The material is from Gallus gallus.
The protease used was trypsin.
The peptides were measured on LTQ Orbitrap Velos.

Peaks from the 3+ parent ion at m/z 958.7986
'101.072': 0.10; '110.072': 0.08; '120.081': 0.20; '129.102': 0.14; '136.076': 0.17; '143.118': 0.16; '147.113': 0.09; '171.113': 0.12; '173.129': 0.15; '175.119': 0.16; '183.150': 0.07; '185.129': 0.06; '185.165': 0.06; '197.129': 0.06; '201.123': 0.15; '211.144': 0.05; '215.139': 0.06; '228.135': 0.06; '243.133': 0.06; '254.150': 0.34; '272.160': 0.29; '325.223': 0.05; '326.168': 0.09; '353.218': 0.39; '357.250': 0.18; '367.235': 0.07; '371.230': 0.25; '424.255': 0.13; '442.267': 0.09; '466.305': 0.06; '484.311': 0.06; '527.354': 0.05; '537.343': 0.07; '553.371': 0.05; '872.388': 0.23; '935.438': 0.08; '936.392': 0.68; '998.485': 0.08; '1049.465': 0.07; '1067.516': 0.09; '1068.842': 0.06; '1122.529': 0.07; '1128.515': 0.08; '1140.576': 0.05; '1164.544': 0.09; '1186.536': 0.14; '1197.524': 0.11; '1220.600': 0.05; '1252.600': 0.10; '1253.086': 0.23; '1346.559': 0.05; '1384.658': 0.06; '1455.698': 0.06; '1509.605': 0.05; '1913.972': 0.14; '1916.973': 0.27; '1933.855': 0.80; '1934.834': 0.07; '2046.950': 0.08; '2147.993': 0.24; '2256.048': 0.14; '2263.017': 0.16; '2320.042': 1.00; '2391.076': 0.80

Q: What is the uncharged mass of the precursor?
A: The m/z less the proton mass (1.00728), all multiplied by 3, is 2873.374 Da.

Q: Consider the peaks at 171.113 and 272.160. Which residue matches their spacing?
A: Measured gap 101.047 versus residue mass 101.048: a match to threonine (T).

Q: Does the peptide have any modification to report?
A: Yes, the peptide carries carbamidomethylation on C16, oxidation on M21 and carbamidomethylation on C22.

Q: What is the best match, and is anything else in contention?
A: {"GITVLAGDTLPIDVYC(cam)HIPIM(ox)C(cam)EDR": 0.99}

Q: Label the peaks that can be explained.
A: [(110.072, "imm(H)"), (136.076, "imm(Y)"), (143.118, "a2"), (171.113, "b2"), (173.129, "int. TV-CO"), (175.119, "y1"), (183.150, "int. LP-CO"), (185.129, "int. LA"), (197.129, "int. IT-H2O"), (201.123, "int. TV"), (211.144, "int. LP"), (215.139, "int. IT"), (254.150, "b3-H2O"), (272.160, "b3"), (353.218, "b4-H2O"), (371.230, "b4"), (466.305, "b5-H2O"), (484.311, "b5"), (537.343, "b6-H2O"), (872.388, "y7-CH4SO"), (936.392, "y7"), (1186.536, "y9"), (1346.559, "y10"), (1933.855, "y15"), (2046.950, "y16"), (2147.993, "y17"), (2256.048, "y19-CH4SO"), (2263.017, "y18"), (2320.042, "y19"), (2391.076, "y20")]